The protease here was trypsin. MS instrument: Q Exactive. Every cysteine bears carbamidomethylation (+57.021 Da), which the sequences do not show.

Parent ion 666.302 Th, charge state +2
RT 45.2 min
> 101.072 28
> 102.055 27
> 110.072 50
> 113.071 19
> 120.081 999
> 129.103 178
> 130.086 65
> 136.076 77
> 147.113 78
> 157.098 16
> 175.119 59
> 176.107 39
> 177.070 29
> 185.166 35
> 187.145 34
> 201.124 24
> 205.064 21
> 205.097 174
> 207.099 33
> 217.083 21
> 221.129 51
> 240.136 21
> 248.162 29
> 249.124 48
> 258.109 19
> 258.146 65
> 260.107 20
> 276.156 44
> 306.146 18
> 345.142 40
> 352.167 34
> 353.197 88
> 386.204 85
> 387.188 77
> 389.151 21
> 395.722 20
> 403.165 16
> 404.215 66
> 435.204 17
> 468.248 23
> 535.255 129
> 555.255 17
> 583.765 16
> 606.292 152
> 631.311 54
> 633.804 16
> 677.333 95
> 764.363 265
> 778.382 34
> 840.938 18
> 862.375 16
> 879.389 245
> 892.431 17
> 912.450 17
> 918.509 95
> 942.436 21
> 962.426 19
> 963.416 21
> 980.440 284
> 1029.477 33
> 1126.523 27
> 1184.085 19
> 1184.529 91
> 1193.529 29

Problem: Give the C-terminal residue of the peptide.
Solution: Lysine, i.e. K.

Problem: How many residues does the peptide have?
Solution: 12 amino acid residues.

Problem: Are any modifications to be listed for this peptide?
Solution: Nope.

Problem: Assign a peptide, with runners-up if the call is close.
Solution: FGFTDSAAMQEK
Match confidence: confident

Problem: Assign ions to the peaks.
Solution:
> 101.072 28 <immonium Q>
> 102.055 27 <immonium E>
> 110.072 50 <?>
> 113.071 19 <?>
> 120.081 999 <immonium F>
> 129.103 178 <y1-H2O>
> 130.086 65 <y1-NH3>
> 136.076 77 <?>
> 147.113 78 <y1>
> 157.098 16 <?>
> 175.119 59 <?>
> 176.107 39 <?>
> 177.070 29 <?>
> 185.166 35 <?>
> 187.145 34 <?>
> 201.124 24 <?>
> 205.064 21 <?>
> 205.097 174 <b2>
> 207.099 33 <?>
> 217.083 21 <internal-TD>
> 221.129 51 <internal-FT-CO>
> 240.136 21 <?>
> 248.162 29 <?>
> 249.124 48 <internal-FT>
> 258.109 19 <internal-QE>
> 258.146 65 <y2-H2O>
> 260.107 20 <internal-MQ>
> 276.156 44 <y2>
> 306.146 18 <internal-GFT>
> 345.142 40 <internal-DSAA>
> 352.167 34 <b3>
> 353.197 88 <?>
> 386.204 85 <y3-H2O>
> 387.188 77 <y3-NH3>
> 389.151 21 <internal-MQE>
> 395.722 20 <?>
> 403.165 16 <?>
> 404.215 66 <y3>
> 435.204 17 <b4-H2O>
> 468.248 23 <?>
> 535.255 129 <y4>
> 555.255 17 <y10-H2O 2+>
> 583.765 16 <y11-H2O 2+>
> 606.292 152 <y5>
> 631.311 54 <?>
> 633.804 16 <?>
> 677.333 95 <y6>
> 764.363 265 <y7>
> 778.382 34 <?>
> 840.938 18 <?>
> 862.375 16 <?>
> 879.389 245 <y8>
> 892.431 17 <?>
> 912.450 17 <?>
> 918.509 95 <?>
> 942.436 21 <?>
> 962.426 19 <y9-H2O>
> 963.416 21 <y9-NH3>
> 980.440 284 <y9>
> 1029.477 33 <?>
> 1126.523 27 <?>
> 1184.085 19 <?>
> 1184.529 91 <y11>
> 1193.529 29 <?>

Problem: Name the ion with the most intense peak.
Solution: m/z 120.081 represents immonium F, namely the immonium ion of phenylalanine.